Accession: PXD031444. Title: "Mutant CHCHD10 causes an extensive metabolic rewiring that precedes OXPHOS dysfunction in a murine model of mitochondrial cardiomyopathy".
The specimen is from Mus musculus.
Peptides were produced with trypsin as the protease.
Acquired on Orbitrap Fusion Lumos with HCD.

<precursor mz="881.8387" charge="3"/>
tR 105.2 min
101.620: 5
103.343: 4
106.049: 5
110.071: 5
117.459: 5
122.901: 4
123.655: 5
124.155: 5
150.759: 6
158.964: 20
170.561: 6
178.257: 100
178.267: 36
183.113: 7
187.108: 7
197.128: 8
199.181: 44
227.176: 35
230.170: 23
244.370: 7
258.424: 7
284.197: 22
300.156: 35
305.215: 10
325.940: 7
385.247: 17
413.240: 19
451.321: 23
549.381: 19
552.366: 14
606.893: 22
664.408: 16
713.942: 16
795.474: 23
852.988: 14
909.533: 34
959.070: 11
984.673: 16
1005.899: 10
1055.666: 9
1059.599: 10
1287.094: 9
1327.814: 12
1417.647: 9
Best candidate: LLGEINSVIDYVDDIK(tmtpro)TK(tmtpro)
Confidence in the match: confident
Modifications: a TMTpro tag on K16 and a TMTpro tag on K18
Molecular formula: C107[13C]14H201N23[15N]4O37
Calculated monoisotopic mass: 2642.5028 Da
Error: -3.2 ppm
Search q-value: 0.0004
Protein: Laminin subunit alpha-2 (Lama2, Q60675)
Residues: 1841-1858
Taxon: Mus musculus
Residues the ladder does not order: N6-S7
Fragment assignments: 187.11 (SV internal) | 199.18 (a2+) | 227.18 (b2+) | 284.20 (b3+) | 300.16 (LGE internal) | 305.22 (cleaved tag) | 385.25 (a4+) | 413.24 (b4+) | 451.32 (y1+) | 549.38 (y4++) | 552.37 (y2+) | 606.89 (y5++) | 664.41 (y6++) | 713.94 (y7++) | 795.47 (y8++) | 852.99 (y9++) | 909.53 (y10++) | 959.07 (y11++) | 984.67 (y3+) | 1059.60 (y13++) | 1327.81 (y6+)